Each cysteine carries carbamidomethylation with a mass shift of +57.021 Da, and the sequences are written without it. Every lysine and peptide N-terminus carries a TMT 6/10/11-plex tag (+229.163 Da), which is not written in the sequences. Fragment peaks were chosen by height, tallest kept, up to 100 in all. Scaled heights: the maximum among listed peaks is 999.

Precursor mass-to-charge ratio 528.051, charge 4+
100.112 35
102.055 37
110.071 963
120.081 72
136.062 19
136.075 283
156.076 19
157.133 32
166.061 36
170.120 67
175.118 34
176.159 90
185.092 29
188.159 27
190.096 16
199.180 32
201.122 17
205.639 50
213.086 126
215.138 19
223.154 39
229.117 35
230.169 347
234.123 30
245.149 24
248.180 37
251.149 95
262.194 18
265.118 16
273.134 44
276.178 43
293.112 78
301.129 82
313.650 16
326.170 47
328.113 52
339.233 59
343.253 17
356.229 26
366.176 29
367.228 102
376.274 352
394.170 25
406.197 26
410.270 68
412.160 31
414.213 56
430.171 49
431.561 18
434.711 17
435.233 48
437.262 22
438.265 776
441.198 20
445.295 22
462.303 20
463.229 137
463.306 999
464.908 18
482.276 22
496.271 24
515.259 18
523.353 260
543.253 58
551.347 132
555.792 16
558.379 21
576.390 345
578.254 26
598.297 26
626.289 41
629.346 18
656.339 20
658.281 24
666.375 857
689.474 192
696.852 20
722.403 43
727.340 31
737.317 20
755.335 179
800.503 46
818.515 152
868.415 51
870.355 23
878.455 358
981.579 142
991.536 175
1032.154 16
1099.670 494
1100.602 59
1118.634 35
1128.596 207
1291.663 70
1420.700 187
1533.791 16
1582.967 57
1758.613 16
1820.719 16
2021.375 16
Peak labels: 376.274 (y1 +K), 463.306 (y2 +S), 576.390 (y3 +L), 689.474 (y4 +L), 818.515 (y5 +E), 981.579 (y6 +Y), 1118.634 (y7 +H), 722.403 (y10(2+) +PDL), 367.228 (b1 +H), 438.265 (b2 +A), 551.347 (b3 +L), 276.178 (b3(2+)), 666.375 (b4 +D), 878.455 (b6 +PD), 991.536 (b7 +L), 496.271 (b7(2+)), 1128.596 (b8 +H), 1291.663 (b9 +Y), 1420.700 (b10 +E), 1533.791 (b11 +L), 445.295 (y2-H2O), 223.154 (y2-H2O(2+)), 558.379 (y3-H2O), 800.503 (y5-H2O), 555.792 (b8-H2O(2+)), 339.233 (a1), 410.270 (a2), 523.353 (a3), 1100.602 (a8), 185.092 (int DP-CO), 201.122 (int LS), 213.086 (int DP), 229.117 (int LD), 251.149 (int LH), 265.118 (int YE-CO), 273.134 (int HY-CO), 293.112 (int YE), 301.129 (int HY), 326.170 (int LDP), 328.113 (int DPD), 366.176 (int DLH), 406.197 (int YEL), 412.160 (int HYE-H2O), 414.213 (int LHY), 430.171 (int HYE), 441.198 (int LDPD), 463.229 (int PDLH), 543.253 (int LHYE), 626.289 (int PDLHY), 755.335 (int PDLHYE), 102.055 (Imm-E), 110.071 (Imm-H), 136.075 (Imm-Y), 230.169 (intact tag)
ID: HALDPDLHYELLSK [0.99]
Modified residues: only the fixed ones; Explained intensity: 83%; Bond coverage: 12 of 13; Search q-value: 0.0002; Species: Nematostella vectensis

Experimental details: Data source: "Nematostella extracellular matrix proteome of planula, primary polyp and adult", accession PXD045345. The sample analysed here came from Nematostella vectensis. Protease: trypsin. Spectrometer: Q Exactive.